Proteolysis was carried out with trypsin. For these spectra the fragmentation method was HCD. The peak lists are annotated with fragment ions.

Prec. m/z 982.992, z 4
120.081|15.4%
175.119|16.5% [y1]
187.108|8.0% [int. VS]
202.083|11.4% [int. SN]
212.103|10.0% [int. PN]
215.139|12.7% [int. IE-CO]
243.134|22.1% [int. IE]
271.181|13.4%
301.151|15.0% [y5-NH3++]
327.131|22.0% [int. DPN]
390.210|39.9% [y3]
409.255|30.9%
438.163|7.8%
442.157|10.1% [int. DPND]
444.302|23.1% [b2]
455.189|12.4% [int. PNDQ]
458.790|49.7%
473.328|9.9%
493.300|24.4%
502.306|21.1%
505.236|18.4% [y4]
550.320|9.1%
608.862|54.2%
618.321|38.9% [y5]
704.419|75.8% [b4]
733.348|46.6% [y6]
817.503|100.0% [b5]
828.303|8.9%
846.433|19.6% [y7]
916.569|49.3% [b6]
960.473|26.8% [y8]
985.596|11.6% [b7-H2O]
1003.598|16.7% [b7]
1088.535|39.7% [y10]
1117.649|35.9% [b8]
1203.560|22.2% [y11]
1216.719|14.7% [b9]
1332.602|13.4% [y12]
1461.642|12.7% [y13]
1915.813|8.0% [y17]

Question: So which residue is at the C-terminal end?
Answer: That is arginine (R).

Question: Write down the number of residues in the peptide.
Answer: Length: 33 residues.

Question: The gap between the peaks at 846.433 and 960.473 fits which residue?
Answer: Gap: 114.040 | Match: asparagine (N) | Residue mass: 114.043

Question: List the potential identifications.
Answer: [TMT6plex]-TLPYLVSNVIELLDVDPNDQEEDGANIDLDSQR (0.99)